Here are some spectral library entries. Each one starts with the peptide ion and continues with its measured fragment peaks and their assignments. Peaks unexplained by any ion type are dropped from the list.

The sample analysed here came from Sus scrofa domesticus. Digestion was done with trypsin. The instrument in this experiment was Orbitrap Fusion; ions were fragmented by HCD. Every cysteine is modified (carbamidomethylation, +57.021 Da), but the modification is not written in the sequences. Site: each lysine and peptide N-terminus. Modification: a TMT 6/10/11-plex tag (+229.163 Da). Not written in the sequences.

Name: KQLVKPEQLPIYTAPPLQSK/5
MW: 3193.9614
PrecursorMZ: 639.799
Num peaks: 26
102.0549 11 immonium E
136.0756 40 immonium Y
183.1489 27 internal LP-CO
211.1439 15 internal LP
230.1699 61 whole tag
376.2754 61 y1
401.2548 8 y5++
428.9696 10 b5+++
449.7813 52 y6++
463.3071 46 y2
504.3354 23 b7+++
547.0214 57 b8+++
574.3396 10 y3-NH3
584.7155 100 b9+++
591.3655 40 y3
617.0664 20 b10+++
617.4010 27 b10+++ iso1
642.9508 18 b5++
654.7606 38 b11+++
704.4492 27 y4
755.9974 12 b7++
801.5016 31 y5
820.0270 36 b8++
876.5685 39 b9++
898.5532 8 y6
981.6359 17 b11++
Match confidence: confident

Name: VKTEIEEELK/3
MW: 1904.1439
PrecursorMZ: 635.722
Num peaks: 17
230.1698 100 whole tag
301.2434 8 a1
329.2382 9 b1
376.2756 35 y1
458.7971 34 b4++
489.3599 19 y2
515.3403 10 b5++
579.8610 17 b6++
618.4031 9 y3
629.7170 6 parent-H2O+++
644.3809 11 b7++
708.9036 14 b8++
747.4454 14 y4
765.4414 6 b9++
788.9638 8 y9++
916.5858 6 b4
989.5671 8 y6
Match confidence: confident

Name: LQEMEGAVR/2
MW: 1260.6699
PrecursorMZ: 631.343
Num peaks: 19
101.0710 5 immonium Q
102.0550 8 immonium E
158.0923 12 y1-NH3
175.1189 48 y1
230.1700 100 whole tag
257.1605 7 y2-NH3
315.2589 11 a1
343.2540 11 b1
389.1486 6 internal QEM
402.2457 26 y4
471.3123 6 b2
572.3590 5 a3
600.3544 12 b3
662.3271 8 y6
731.3968 10 b4
860.4340 8 b5
917.4568 15 b6
919.4297 9 y8
988.4910 10 b7
Match confidence: confident

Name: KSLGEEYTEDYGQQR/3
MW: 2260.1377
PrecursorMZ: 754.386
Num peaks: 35
101.0709 6 immonium Q
102.0546 5 immonium E
136.0751 25 immonium Y
158.0918 7 y1-NH3
175.1182 37 y1
186.0862 6 internal GQ
230.1692 54 whole tag
286.1503 8 y2-NH3
294.2162 11 b1++
303.1768 8 y2
337.7323 14 b2++
394.2737 11 b3++
422.7856 14 b4++
471.2308 6 y4-NH3
487.3059 62 b5++
488.2553 14 y4
551.8266 70 b6++
587.4247 7 b1
633.3588 29 b7++
634.2938 6 y5-NH3
651.3174 100 y5
674.8774 9 b8-H2O++
683.8811 14 b8++
748.7135 17 parent-NH3+++
766.3435 18 y6
796.9084 7 b10-H2O++
797.4128 8 b10-H2O++ iso1
805.9145 69 b10++
895.3877 16 y7
915.9570 8 b12++
973.6038 7 b5
996.4316 22 y8
1102.6440 9 b6
1159.4928 12 y9
1474.6067 6 y12
Match confidence: confident

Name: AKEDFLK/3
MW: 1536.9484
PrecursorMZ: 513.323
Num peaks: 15
102.0549 6 immonium E
120.0807 16 immonium F
230.1699 100 whole tag
273.2122 6 a1
301.2070 7 b1
376.2752 44 y1
451.7706 62 b4++
489.3596 11 y2
525.3044 9 b5++
581.8457 5 b6++
619.3853 10 y6++
636.4265 32 y3
751.4543 8 y4
880.4957 7 y5
902.5316 9 b4
Match confidence: confident